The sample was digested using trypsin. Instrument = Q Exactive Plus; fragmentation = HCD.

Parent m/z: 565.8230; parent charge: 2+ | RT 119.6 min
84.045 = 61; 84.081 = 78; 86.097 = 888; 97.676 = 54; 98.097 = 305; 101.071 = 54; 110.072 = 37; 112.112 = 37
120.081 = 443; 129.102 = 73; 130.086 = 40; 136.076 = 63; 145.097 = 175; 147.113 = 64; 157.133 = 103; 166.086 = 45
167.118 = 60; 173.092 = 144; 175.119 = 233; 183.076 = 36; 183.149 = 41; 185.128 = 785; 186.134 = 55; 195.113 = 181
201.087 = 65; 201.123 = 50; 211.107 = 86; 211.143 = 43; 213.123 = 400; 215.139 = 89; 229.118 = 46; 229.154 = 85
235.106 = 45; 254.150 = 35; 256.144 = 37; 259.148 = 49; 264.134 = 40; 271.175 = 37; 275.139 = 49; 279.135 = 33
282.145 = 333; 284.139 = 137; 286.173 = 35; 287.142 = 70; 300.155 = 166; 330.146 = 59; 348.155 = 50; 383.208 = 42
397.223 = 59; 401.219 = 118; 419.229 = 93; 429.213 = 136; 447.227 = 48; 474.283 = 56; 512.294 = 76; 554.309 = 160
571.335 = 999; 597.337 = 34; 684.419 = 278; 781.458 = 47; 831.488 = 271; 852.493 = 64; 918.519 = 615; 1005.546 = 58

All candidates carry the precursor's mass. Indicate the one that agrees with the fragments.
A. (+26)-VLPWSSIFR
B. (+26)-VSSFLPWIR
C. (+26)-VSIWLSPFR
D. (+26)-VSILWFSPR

Option B: (+26)-VSSFLPWIR. b and y ions matched: 2 for A, 11 for B, 5 for C and 4 for D.

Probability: 85%
Peak labels: y1 +R = 175.119, y3 +WI = 474.283, y4 +P = 571.335, y4 2+ = 286.173, y5 +L = 684.419, y6 +F = 831.488, y7 +S = 918.519, y8 +S = 1005.546, b2 +(+26)-VS = 213.123, b3 +S = 300.155, b4 +F = 447.227, y2-NH3 = 271.175, y4-NH3 = 554.309, b2-H2O = 195.113, b3-H2O = 282.145, b4-H2O = 429.213, a1 = 98.097, a2 = 185.128, a4 = 419.229, LP-CO internal = 183.149, LP internal = 211.143, SF internal = 235.106, PW-CO internal = 256.144, PW internal = 284.139, LPW internal = 397.223, Imm-L/I = 86.097, Imm-F = 120.081